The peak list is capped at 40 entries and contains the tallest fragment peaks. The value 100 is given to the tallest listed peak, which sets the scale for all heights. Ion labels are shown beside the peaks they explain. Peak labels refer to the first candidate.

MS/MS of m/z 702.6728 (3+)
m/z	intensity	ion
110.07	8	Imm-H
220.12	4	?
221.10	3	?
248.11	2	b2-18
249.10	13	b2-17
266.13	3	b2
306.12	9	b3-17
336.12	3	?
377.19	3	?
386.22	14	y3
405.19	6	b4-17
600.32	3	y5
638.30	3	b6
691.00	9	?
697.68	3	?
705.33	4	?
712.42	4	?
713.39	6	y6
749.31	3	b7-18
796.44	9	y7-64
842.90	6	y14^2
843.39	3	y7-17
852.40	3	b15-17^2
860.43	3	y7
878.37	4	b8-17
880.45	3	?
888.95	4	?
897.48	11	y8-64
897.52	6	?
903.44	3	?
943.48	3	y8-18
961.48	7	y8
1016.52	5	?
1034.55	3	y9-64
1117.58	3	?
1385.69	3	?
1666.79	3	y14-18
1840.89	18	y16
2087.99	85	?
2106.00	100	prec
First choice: QHGVTDEQLHTM[Oxidation]LVDNPR, 90%
Mods: oxidation on M12 | Precursor mass error: +0.3 ppm | Intensity explained: 63% | Bonds covered: 8 of 17

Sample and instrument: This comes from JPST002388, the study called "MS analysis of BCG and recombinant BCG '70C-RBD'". Sample conditions: organism: Mycobacterium bovis BCG; medium: Sauton medium; extract: SDS-PAGE gel band, in-gel trypsin digest. Proteolytic enzyme: trypsin. Instrument used: TripleTOF 5600.